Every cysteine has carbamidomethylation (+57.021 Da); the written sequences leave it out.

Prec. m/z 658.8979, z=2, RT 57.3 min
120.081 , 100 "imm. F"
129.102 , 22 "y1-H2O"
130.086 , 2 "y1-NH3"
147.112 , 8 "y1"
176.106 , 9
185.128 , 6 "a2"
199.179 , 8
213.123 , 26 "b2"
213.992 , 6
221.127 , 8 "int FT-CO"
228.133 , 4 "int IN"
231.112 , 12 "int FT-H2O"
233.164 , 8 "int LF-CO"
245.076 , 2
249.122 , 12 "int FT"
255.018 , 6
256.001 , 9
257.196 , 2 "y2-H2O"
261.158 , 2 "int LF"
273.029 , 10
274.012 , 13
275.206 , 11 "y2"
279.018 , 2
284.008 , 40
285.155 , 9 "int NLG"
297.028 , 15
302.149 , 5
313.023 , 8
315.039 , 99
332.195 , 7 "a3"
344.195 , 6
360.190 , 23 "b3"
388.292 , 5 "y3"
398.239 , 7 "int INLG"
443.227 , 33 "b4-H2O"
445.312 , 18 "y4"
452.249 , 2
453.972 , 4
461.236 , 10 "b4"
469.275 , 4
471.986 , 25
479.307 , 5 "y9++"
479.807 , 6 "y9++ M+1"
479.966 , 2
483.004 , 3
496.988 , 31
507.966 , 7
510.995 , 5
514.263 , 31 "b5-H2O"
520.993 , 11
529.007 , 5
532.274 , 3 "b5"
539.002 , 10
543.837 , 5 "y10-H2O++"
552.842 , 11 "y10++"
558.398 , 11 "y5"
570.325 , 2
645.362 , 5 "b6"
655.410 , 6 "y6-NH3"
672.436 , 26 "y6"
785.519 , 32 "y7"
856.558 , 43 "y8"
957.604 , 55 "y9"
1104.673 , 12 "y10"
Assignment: (ac)-GLFTAINLGLKK
Reliability: high, 99%
Also possible: none
Modified residues: acetylation on the N-terminus
Calculated monoisotopic mass: 1315.7864 Da
Precursor error: -3.9 ppm
Taxon: Homo sapiens
Precursor neutral mass: 1315.781 Da

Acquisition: Sample origin: Homo sapiens. The peptides result from digestion with trypsin. Spectra were acquired by HCD fragmentation.